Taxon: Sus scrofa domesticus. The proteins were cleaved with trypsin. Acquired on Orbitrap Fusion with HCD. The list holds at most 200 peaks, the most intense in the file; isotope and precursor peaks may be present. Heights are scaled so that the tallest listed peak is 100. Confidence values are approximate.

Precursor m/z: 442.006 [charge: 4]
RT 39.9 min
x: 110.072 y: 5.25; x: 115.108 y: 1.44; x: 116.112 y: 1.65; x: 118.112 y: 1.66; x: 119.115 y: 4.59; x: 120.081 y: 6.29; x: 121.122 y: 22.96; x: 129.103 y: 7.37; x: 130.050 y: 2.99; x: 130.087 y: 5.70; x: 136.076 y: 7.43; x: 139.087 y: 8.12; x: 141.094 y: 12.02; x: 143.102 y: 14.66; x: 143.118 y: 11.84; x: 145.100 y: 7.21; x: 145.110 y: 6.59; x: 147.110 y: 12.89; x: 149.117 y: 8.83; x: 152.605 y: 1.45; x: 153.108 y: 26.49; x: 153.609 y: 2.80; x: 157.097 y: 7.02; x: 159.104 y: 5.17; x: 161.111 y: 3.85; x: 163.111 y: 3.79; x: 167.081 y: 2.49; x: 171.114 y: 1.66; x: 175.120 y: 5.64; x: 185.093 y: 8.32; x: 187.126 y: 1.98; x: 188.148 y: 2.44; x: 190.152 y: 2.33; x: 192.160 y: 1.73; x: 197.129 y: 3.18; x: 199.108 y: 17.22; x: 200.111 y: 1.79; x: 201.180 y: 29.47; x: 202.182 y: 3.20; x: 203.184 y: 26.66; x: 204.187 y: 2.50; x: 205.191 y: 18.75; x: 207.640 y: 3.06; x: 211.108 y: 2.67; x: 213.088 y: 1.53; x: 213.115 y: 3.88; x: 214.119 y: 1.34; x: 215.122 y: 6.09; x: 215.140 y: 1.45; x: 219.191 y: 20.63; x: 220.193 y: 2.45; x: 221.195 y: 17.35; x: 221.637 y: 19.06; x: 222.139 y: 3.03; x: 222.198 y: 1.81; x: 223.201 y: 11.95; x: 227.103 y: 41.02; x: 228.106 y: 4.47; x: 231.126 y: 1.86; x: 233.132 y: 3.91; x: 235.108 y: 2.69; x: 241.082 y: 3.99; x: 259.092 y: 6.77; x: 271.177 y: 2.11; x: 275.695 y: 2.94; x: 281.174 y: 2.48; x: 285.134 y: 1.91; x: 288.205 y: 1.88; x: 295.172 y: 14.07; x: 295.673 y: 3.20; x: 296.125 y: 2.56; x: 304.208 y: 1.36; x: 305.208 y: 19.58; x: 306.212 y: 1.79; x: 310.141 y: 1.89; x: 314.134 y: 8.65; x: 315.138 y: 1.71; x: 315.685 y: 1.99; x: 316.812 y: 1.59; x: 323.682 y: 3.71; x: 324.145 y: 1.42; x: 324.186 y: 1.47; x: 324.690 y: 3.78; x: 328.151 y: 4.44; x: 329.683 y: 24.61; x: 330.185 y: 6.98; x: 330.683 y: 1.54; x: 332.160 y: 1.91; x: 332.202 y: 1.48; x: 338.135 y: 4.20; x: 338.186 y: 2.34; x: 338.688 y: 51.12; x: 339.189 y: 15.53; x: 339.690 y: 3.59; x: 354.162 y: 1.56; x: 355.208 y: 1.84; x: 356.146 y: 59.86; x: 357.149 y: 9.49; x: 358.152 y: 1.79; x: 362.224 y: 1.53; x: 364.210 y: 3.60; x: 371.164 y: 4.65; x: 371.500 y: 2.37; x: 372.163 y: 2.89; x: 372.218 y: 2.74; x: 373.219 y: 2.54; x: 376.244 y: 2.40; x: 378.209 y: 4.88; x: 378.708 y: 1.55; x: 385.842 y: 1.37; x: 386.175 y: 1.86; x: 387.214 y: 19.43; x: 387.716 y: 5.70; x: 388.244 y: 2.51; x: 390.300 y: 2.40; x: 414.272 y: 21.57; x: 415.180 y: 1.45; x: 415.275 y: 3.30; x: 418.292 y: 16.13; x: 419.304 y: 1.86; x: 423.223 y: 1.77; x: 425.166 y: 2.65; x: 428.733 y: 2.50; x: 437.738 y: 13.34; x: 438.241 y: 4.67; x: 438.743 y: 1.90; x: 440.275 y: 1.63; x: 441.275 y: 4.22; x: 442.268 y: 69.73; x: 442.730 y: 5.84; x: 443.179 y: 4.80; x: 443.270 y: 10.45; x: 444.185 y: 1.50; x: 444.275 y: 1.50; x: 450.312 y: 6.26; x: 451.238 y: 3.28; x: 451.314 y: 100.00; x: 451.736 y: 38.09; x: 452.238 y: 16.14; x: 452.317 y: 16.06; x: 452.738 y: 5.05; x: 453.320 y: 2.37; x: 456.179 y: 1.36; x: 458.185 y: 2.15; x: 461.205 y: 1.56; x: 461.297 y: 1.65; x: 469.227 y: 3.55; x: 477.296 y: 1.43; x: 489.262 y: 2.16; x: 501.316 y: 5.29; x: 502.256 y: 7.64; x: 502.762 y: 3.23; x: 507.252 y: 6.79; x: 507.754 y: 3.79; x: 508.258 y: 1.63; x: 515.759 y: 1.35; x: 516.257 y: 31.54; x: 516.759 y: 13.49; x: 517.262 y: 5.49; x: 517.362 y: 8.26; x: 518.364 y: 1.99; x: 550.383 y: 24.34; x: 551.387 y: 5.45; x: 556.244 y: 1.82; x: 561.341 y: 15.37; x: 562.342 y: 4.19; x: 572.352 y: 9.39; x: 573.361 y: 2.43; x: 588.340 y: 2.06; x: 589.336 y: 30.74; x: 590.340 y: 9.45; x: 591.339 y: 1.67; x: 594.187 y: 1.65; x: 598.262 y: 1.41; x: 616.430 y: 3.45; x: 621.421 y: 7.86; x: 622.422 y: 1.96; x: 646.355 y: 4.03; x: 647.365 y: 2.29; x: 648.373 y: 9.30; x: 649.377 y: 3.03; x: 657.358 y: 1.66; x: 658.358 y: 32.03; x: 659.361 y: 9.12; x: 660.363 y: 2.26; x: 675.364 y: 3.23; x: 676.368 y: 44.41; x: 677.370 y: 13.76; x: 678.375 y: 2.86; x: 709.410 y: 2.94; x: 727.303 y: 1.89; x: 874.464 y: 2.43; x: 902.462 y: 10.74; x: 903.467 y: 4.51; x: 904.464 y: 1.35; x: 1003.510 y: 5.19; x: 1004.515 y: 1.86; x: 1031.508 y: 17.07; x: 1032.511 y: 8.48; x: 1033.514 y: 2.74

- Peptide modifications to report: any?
  Yes, the peptide carries an iTRAQ 8-plex tag on the N-terminus and an iTRAQ 8-plex tag on K10.

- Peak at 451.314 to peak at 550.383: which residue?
  They sit 99.069 apart, and that matches valine (V) (residue mass 99.068).

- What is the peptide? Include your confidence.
  [iTRAQ8plex]-HFSPEEIAVK[iTRAQ8plex] (99%)

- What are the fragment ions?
  110.072 (immonium H); 115.108 (tag reporter); 116.112 (tag reporter); 118.112 (tag reporter); 119.115 (tag reporter); 121.122 (tag reporter); 157.097 (int(SP-CO)); 167.081 (int(SP-H2O)); 185.093 (int(SP)); 199.108 (int(PE-CO)); 200.111 (int(PE-CO) 13C); 221.637 (b1 2+); 222.139 (b1 2+ 13C); 227.103 (int(PE)); 228.106 (int(PE) 13C); 235.108 (int(FS)); 241.082 (int(EE-H2O)); 259.092 (int(EE)); 275.695 (y2 2+); 295.172 (b2 2+); 295.673 (b2 2+ 13C); 296.125 (int(SPE-H2O)); 314.134 (int(SPE)); 315.138 (int(SPE) 13C); 329.683 (b3-H2O 2+); 330.185 (b3-H2O 2+ 13C); 330.683 (b3-H2O 2+ 13C2); 332.160 (int(FSP)); 338.135 (int(PEE-H2O)); 338.688 (b3 2+); 339.189 (b3 2+ 13C); 339.690 (b3 2+ 13C2); 356.146 (int(PEE)); 357.149 (int(PEE) 13C); 358.152 (int(PEE) 13C2); 378.209 (b4-H2O 2+); 378.708 (b4-H2O 2+ 13C); 387.214 (b4 2+); 387.716 (b4 2+ 13C); 414.272 (a1); 415.275 (a1 13C); 451.314 (y1); 451.736 (b5 2+); 452.238 (b5 2+ 13C); 452.317 (y1 13C); 452.738 (b5 2+ 13C2); 453.320 (y1 13C2); 469.227 (int(PEEI)); 507.252 (b6-H2O 2+); 507.754 (b6-H2O 2+ 13C); 508.258 (b6-H2O 2+ 13C2); 516.257 (b6 2+); 516.759 (b6 2+ 13C); 517.262 (b6 2+ 13C2); 550.383 (y2); 551.387 (y2 13C); 561.341 (a2); 562.342 (a2 13C); 589.336 (b2); 590.340 (b2 13C); 591.339 (b2 13C2); 621.421 (y3); 622.422 (y3 13C); 648.373 (a3); 649.377 (a3 13C); 658.358 (b3-H2O); 659.361 (b3-H2O 13C); 660.363 (b3-H2O 13C2); 676.368 (b3); 677.370 (b3 13C); 678.375 (b3 13C2); 874.464 (a5); 902.462 (b5); 903.467 (b5 13C); 904.464 (b5 13C2); 1003.510 (a6); 1004.515 (a6 13C); 1031.508 (b6); 1032.511 (b6 13C); 1033.514 (b6 13C2)

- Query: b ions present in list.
  b1, b2, b3, b4, b5 and b6.

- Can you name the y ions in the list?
  y1, y2 and y3.

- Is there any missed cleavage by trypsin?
  There are none.

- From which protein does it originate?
  Heat shock protein beta-6 (HSPB6, A0A4X1TIY7), residues 82 to 91; it is shared, with other genes numbering 1.